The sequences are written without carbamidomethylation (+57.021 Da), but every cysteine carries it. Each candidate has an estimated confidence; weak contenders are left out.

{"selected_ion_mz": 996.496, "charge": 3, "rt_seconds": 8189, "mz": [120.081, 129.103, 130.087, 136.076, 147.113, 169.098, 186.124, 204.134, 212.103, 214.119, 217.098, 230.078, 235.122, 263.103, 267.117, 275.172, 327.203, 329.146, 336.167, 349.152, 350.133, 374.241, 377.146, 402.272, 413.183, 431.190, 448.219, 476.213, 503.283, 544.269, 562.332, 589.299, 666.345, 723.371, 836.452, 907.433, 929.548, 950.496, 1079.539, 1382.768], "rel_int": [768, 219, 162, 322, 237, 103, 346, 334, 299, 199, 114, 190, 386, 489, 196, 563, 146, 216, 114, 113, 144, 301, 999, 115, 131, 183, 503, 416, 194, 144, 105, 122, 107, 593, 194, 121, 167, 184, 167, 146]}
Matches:
  FDNVILTPHIGGSTQEAQENIGYEVAGK | 99%
Formula: C131H203N35O45; Intensity explained: 83%; Source protein: D-3-phosphoglycerate dehydrogenase (serA, B4F0P9); Protein positions: 287-314; Residues whose order the peaks leave open: F1-D2, L6-Q18
Peak labels: 120.081 is imm F, 129.103 is y1-H2O, 130.087 is y1-NH3, 136.076 is imm Y, 147.113 is y1, 186.124 is y2-H2O, 204.134 is y2, 214.119 is int(NV), 230.078 is int(DN), 235.122 is int(PH), 263.103 is b2, 275.172 is y3, 327.203 is int(NVI), 329.146 is int(DNV), 336.167 is int(TPH), 349.152 is a3, 350.133 is int(GYE), 374.241 is y4, 377.146 is b3, 448.219 is a4, 476.213 is b4, 503.283 is y5, 589.299 is b5, 666.345 is y6, 723.371 is y7, 836.452 is y8, 950.496 is y9, 1079.539 is y10

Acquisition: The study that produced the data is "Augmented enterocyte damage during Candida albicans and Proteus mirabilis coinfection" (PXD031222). Species in the dataset: Candida albicans and Proteus mirabilis HI4320. Sample conditions: strain: HI4320; medium: KBM cell culture medium; treatment: none (unconditioned medium); time: 5 h. Proteins were proteolysed with trypsin. Tandem mass spectra were obtained on Q Exactive HF.